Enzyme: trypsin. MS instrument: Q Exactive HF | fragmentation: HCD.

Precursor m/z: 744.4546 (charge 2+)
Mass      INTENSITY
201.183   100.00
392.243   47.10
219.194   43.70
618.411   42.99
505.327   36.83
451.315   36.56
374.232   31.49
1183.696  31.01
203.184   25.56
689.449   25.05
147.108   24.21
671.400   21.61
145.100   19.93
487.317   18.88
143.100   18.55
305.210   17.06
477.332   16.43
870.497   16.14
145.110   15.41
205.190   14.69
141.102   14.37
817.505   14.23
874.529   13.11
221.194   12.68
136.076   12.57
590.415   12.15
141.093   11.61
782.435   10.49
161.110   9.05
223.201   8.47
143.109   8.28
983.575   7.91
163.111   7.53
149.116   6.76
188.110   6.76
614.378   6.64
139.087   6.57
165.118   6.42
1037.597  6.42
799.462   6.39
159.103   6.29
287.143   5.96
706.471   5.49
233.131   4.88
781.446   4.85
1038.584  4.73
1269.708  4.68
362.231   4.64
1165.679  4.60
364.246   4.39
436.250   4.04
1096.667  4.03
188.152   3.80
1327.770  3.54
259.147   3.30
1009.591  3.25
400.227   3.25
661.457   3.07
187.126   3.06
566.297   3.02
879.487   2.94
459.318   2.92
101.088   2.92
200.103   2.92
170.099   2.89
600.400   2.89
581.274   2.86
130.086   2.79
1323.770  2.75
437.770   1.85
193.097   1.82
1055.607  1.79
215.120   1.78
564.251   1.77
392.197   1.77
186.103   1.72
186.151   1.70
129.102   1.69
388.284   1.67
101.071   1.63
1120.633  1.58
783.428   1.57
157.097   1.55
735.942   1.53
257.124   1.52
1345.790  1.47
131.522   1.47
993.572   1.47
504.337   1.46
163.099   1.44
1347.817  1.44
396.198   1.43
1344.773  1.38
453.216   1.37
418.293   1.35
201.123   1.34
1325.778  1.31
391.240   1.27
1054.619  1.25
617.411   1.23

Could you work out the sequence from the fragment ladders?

With a charge of 2+, the precursor at m/z 744.4546 amounts to 1486.895 Da as a neutral molecule.

y series from the C-terminal end, starting value H2O + H+ (19.018):
y1 451.315: +432.297 = K(+304.21)
y2 614.378: +163.063 = Y
y3 671.400: +57.022 = G
y4 799.462: +128.062 = Q
y5 870.497: +71.035 = A
y6 983.575: +113.078 = L/I
y7 1096.667: +113.092 = L/I
Last y ion to MH+: 391.23 = S with the terminal +304.21

b series | from N-terminus | start H+ (1.007):
b1 392.243: +391.236 = S with the terminal +304.21
b2 505.327: +113.084 = L/I
b3 618.411: +113.084 = L/I
b4 689.449: +71.038 = A
b5 817.505: +128.056 = Q
b6 874.529: +57.024 = G
b7 1037.597: +163.068 = Y
From the last b ion to the whole peptide (MH+, less water): 432.29 = K(+304.21)

So the match is [iTRAQ8plex]-SLLAQGYK[iTRAQ8plex], and its mass works out to 1486.897 Da. Caveat: nothing in these steps tells L from I.

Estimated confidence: 99%
Marked peaks:
ion	m/z
Imm-Q	101.071
Imm-Y	136.076
int AQG	257.124
whole tag	305.210
a1	364.246
b1	392.243
y1	451.315
a2	477.332
b2-H2O	487.317
b2	505.327
a3	590.415
b3-H2O	600.400
y2	614.378
b3	618.411
a4	661.457
y3	671.400
b4	689.449
precursor-NH3++	735.942
y4-H2O	781.446
y4-NH3	782.435
y4	799.462
b5	817.505
y5	870.497
b6	874.529
y6	983.575
a7	1009.591
b7	1037.597
y7	1096.667